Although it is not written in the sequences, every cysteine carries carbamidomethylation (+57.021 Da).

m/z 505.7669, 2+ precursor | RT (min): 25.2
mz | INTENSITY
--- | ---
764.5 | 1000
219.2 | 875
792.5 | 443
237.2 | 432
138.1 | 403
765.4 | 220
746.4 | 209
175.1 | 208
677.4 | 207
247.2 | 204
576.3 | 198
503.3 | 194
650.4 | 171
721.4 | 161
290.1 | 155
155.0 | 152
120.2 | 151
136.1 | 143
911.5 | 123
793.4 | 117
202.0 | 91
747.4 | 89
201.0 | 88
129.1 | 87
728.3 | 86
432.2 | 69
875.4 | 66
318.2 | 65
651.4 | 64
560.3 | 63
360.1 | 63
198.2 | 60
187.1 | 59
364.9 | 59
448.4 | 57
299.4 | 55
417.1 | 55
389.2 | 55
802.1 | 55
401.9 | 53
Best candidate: VFSTAGATTR (confidence 0.99)
Formula: C43H71N13O15 | Precursor mass error: -0.0 ppm | Measured neutral mass: 1009.519 Da | Termini: one end was not made by the enzyme | Residues the ladder does not order: A5-G6, A7-T9
Assigned peaks:
175.1: y_1 +R
448.4: y_4 +ATT
576.3: y_6 +AG
677.4: y_7 +T
764.5: y_8 +S
911.5: y_9 +F
247.2: b_2 +VF
746.4: y_8-H2O
417.1: b_4-H2O
219.2: a_2
120.2: imm F
765.4: y_8 isotope

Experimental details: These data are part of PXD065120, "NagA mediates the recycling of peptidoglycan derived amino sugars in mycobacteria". The sample analysed here came from Mycolicibacterium smegmatis. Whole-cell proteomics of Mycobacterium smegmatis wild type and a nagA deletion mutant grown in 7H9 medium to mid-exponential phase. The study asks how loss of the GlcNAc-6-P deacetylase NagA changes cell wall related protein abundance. Proteins were subjected to digestion with trypsin. MS/MS acquired on Orbitrap Fusion. Low-resolution MS/MS; allow 0.5 m/z on fragment masses.